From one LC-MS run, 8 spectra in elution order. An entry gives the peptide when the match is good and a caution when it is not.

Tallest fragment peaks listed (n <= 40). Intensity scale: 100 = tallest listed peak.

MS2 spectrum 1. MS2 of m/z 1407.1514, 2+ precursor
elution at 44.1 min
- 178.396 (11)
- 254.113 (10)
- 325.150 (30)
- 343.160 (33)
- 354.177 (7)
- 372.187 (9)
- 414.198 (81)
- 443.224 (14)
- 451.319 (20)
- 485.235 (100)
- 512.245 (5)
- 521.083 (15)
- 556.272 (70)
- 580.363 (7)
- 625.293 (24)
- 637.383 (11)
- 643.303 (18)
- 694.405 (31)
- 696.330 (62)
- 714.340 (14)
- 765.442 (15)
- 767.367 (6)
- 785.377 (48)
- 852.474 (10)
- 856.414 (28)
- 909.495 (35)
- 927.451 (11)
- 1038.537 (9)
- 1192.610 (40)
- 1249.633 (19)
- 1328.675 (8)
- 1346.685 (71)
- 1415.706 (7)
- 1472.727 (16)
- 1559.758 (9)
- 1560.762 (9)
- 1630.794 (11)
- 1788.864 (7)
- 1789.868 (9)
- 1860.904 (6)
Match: (+42.01)-AASAAAASAAAASAASGS(+79.97)PGPGEGSAGGEK(+304.21) (high)
Molecular formula: C105[13C]7H183N32[15N]2O48P
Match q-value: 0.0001
Fragment assignments: b3-H2O 254.113 | b4-H2O 325.150 | b4 343.160 | b5 414.198 | y1 451.319 | b6 485.235 | b7 556.272 | y2 580.363 | b8-H2O 625.293 | y3 637.383 | b8 643.303 | y4 694.405 | b9-H2O 696.330 | b9 714.340 | y5 765.442 | b10-H2O 767.367 | b10 785.377 | y6 852.474 | b11 856.414 | y7 909.495 | b12 927.451 | y8 1038.537 | y10 1192.610 | y11 1249.633 | y12-H2O 1328.675 | y12 1346.685 | y13-H3PO4 1415.706 | y14-H3PO4 1472.727 | y15-H3PO4 1559.758 | y15-H3PO4 M+1 1560.762 | y16-H3PO4 1630.794 | y18-H3PO4 1788.864 | y18-H3PO4 M+1 1789.868

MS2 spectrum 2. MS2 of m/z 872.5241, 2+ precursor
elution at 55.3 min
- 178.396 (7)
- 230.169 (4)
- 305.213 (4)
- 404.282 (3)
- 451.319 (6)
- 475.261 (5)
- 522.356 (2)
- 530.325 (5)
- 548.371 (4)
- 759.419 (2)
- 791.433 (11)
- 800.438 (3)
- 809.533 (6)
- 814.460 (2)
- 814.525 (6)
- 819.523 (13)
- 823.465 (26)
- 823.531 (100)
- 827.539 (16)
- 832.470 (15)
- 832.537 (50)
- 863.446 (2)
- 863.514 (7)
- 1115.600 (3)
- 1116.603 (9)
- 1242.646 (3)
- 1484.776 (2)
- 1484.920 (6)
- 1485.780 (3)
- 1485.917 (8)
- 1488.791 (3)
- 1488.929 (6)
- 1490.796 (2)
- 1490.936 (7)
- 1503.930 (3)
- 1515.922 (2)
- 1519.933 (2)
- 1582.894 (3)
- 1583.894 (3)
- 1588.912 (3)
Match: (+304.21)-ALIRS(+79.97)PSLAK(+304.21) (fairly high)
Molecular formula: C63[13C]14H137N16[15N]4O22P
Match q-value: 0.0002
Fragment assignments: intact tag 305.213 | y1 451.319 | y2 522.356 | y5 819.523 | precursor-H3PO4(2+) 823.531 | b5-H3PO4 827.539 | precursor-H2O(2+) 863.514

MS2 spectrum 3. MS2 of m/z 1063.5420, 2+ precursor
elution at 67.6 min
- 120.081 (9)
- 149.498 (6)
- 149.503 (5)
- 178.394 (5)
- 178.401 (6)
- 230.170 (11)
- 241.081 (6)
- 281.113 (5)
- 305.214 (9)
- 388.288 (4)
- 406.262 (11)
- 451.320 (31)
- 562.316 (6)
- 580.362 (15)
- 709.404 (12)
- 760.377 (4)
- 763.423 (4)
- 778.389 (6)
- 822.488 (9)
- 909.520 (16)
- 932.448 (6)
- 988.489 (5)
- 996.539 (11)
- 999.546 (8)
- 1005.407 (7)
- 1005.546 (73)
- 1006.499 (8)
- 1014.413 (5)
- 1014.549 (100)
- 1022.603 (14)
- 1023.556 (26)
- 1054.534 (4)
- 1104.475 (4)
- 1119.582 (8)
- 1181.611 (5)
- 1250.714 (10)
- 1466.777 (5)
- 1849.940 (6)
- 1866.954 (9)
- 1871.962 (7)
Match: (+304.21)-TSS(+79.97)TDEVLSLEEK(+304.21) (medium); else (+304.21)-TS(+79.97)STDEVLSLEEK(+304.21) (very low)
Fragment assignments, assuming the first: intact tag 305.214 | b1 406.262 | y1 451.320 | b3-H3PO4 562.316 | y2 580.362 | y3 709.404 | b5-H3PO4 778.389 | y4 822.488 | y5 909.520 | b6 1005.407 | b7-H3PO4 1006.499 | precursor-H3PO4(2+) 1014.549 | y6 1022.603 | precursor-H2O(2+) 1054.534 | b7 1104.475 | b8-H3PO4 1119.582 | y8 1250.714 | y10 1466.777

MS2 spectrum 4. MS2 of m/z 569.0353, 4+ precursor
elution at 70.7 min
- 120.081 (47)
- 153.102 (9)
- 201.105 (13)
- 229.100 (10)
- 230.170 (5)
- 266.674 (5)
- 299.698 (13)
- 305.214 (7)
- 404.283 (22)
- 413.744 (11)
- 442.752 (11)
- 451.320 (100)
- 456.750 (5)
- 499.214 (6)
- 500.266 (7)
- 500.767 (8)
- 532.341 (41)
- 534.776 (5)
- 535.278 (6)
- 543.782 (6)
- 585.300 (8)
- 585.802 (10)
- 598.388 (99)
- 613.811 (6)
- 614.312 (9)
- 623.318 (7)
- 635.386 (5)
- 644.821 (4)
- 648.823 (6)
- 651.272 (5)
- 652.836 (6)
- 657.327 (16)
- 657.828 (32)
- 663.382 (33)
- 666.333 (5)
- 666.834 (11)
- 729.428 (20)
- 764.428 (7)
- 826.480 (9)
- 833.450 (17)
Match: (+304.21)-VQMTS(+79.97)PSSTGSPMFK(+304.21) (low); else (+304.21)-VQMTSPSSTGS(+79.97)PMFK(+304.21) (very low); else (+304.21)-VQMTSPSS(+79.97)TGSPMFK(+304.21) (very low); else (+304.21)-VQMTSPS(+79.97)STGSPMFK(+304.21) (very low)
Fragment assignments, assuming the first: imm(F) 120.081 | internal PM-CO 201.105 | internal PM 229.100 | y2(2+) 299.698 | intact tag 305.214 | b1 404.283 | y4(2+) 413.744 | y1 451.320 | b2 532.341 | y2 598.388 | a3 635.386 | b3 663.382 | y3 729.428 | b4 764.428 | y4 826.480 | b5-H3PO4 833.450

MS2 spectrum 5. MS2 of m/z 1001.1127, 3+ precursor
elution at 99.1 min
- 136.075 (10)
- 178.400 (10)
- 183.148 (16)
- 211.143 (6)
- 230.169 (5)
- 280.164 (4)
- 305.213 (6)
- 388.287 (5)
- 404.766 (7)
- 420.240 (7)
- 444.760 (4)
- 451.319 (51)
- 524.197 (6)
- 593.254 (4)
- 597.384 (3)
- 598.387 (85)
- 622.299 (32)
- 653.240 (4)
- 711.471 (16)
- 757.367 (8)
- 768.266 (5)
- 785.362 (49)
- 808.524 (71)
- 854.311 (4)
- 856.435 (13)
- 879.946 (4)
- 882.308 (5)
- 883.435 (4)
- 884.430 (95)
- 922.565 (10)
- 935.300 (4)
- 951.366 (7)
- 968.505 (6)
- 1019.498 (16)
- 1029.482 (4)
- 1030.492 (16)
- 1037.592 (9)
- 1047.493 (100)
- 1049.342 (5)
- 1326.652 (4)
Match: (+304.21)-DSDYVYPS(+79.97)LES(+79.97)DEDNPIFK(+304.21) (high)
Molecular formula: C115[13C]14H193N23[15N]4O50P2
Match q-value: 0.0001
Fragment assignments: imm(Y) 136.075 | internal PI-CO 183.148 | internal PI 211.143 | intact tag 305.213 | y4(2+) 404.766 | b1 420.240 | y1 451.319 | y2 598.387 | b3 622.299 | y3 711.471 | a4 757.367 | b4 785.362 | y4 808.524 | a5 856.435 | b5 884.430 | y5 922.565 | a6 1019.498 | b6-H2O 1029.482 | y6 1037.592 | b6 1047.493 | b9-H3PO4 1326.652

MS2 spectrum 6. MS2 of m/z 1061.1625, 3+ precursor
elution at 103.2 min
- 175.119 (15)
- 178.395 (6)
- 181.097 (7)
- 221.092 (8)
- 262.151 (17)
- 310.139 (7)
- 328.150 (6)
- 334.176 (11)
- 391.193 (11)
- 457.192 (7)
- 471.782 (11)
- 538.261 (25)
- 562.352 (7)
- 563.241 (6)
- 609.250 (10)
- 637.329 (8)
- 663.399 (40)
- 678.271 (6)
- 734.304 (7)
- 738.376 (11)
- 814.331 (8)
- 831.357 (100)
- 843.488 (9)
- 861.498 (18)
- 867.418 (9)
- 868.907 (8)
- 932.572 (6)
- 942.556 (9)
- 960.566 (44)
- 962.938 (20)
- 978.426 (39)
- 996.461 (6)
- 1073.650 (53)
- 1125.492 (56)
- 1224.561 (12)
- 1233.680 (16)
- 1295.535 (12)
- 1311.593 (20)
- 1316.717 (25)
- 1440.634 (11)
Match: (+304.21)-SLGTPTVIC(+57.02)T(+79.97)PTEESVFFPGNGESDR (medium); else (+304.21)-SLGTPTVIC(+57.02)TPT(+79.97)EESVFFPGNGESDR (very low)
Fragment assignments, assuming the first: y1 175.119 | internal PTE-H2O 310.139 | internal PTE 328.150 | internal SVF 334.176 | internal PTEE 457.192 | b3 562.352 | y5 563.241 | b4 663.399 | y7 734.304 | y8-NH3 814.331 | y8 831.357 | b6-H2O 843.488 | b6 861.498 | a7 932.572 | b7-H2O 942.556 | b7 960.566 | y9 978.426 | b8 1073.650 | y10 1125.492 | y11 1224.561 | b9 1233.680 | y12 1311.593 | b10-H3PO4 1316.717 | y13 1440.634

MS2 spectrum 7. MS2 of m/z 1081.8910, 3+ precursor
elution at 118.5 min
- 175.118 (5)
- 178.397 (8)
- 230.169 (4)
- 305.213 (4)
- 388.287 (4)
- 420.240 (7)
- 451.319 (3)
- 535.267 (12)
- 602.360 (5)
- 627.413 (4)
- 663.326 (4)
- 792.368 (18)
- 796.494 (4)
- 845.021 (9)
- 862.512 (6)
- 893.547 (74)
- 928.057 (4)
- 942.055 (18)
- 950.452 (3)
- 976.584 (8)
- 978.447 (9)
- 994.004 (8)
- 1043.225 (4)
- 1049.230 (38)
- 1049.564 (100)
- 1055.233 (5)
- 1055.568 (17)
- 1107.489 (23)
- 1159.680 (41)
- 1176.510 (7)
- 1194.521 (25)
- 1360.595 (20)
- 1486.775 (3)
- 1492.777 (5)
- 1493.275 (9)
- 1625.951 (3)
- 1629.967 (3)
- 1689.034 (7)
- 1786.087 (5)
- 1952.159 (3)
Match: (+304.21)-DDQEWESPS(+79.97)PPK(+304.21)PTVFISGVIAR (high)
Molecular formula: C131[13C]14H226N31[15N]4O46P
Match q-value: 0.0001
Fragment assignments: y1 175.118 | intact tag 305.213 | b1 420.240 | b2 535.267 | y6 602.360 | internal PPK(+304.21) 627.413 | b3 663.326 | b4 792.368 | y12(2+) 796.494 | y13(2+) 845.021 | y8 862.512 | y14(2+) 893.547 | y15-H3PO4(2+) 928.057 | a5 950.452 | y16-H3PO4(2+) 976.584 | b5 978.447 | b12-H3PO4(2+) 994.004 | precursor-H3PO4(3+) 1049.230 | precursor-H3PO4(3+) M+1 1049.564 | b6 1107.489 | y11 1159.680 | b7-H2O 1176.510 | b7 1194.521 | b9-H3PO4 1360.595 | y13 1689.034 | y14 1786.087 | y16-H3PO4 1952.159

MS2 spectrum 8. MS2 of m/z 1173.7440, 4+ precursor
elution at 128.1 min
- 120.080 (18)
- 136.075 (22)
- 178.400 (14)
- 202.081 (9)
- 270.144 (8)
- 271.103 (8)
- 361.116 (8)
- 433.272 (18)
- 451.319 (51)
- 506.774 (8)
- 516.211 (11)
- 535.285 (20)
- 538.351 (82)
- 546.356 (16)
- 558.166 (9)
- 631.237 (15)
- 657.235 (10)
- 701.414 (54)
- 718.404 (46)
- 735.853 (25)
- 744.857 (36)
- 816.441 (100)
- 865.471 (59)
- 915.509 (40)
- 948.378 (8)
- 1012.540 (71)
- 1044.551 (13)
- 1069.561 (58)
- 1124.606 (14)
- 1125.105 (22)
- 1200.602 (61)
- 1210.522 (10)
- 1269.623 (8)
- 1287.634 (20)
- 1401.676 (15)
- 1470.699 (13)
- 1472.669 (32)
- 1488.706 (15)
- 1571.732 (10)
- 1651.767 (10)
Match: (+304.21)-QLGDFFGMSNSYAEC(+57.02)YPATM(+15.99)DDMAVDS(+79.97)DEEVDYSK(+304.21) (low); else (+304.21)-QLGDFFGMSNSYAEC(+57.02)YPATMDDM(+15.99)AVDS(+79.97)DEEVDYSK(+304.21) (low)
Fragment assignments, assuming the first: imm(F) 120.080 | imm(Y) 136.075 | internal SN 202.081 | internal PAT 270.144 | internal AEC(+57.02) 361.116 | b1 433.272 | y1 451.319 | y2 538.351 | b2 546.356 | y3 701.414 | b4 718.404 | y4 816.441 | b5 865.471 | y5 915.509 | b6 1012.540 | y6 1044.551 | b7 1069.561 | b8 1200.602 | y19-H3PO4(2+) 1210.522 | b9-H2O 1269.623 | b9 1287.634 | b10 1401.676 | b11-H2O 1470.699 | y10-H3PO4 1472.669 | b11 1488.706 | y11-H3PO4 1571.732 | b12 1651.767

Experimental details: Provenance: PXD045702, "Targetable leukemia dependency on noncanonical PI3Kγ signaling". The sample was obtained from Homo sapiens. Sample conditions: extract: phosphopeptide enrichment (Fe-NTA). Protein digestion was performed with trypsin. Which instrument and fragmentation? Orbitrap Fusion Lumos and HCD.